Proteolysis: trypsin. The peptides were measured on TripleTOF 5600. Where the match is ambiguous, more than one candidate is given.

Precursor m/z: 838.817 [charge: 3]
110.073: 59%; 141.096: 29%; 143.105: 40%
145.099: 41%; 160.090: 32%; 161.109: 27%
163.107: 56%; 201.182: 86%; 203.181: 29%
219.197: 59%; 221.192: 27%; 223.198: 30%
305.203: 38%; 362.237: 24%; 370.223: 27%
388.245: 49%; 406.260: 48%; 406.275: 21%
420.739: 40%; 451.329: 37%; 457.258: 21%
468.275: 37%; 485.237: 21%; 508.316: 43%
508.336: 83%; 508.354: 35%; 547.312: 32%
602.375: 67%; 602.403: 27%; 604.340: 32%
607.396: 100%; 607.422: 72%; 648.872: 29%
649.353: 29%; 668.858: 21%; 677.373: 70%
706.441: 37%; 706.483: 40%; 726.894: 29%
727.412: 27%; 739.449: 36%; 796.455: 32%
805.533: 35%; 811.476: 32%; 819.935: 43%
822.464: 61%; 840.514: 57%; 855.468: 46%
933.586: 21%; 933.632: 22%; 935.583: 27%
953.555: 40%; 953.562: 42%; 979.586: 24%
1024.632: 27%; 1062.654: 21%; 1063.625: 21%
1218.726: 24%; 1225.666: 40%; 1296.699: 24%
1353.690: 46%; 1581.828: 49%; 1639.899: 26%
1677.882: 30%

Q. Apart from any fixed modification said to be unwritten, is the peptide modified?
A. Yes, specifically an iTRAQ 8-plex tag on the N-terminus and an iTRAQ 8-plex tag on K20.

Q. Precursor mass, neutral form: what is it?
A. (m/z − 1.00728) × 3 = 2513.429 Da.

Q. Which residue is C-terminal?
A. Lysine [K].

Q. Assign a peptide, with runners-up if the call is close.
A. (itraq8)-TPVHTIASNAGVEGAVVVGK(itraq8)
Match probability: 99%

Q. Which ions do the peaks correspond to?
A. y3 = 607.396, y2 = 508.336, b11++ = 677.373, b3 = 602.375, b5-H2O = 822.464, Imm-H = 110.073, b13 = 1581.828, b1 = 406.260, b15++ = 855.468, b14++ = 819.935, b6 = 953.562, b5++ = 420.739, y4 = 706.483, b9 = 1225.666, b6-H2O++ = 468.275, b4 = 739.449, y5 = 805.533, b9-H2O++ = 604.340, b8-H2O++ = 547.312, b10++ = 648.872, b12++ = 726.894, b4++ = 370.223, b10 = 1296.699, y10 = 1218.726, y7 = 933.586, y8 = 1062.654, b11-NH3++ = 668.858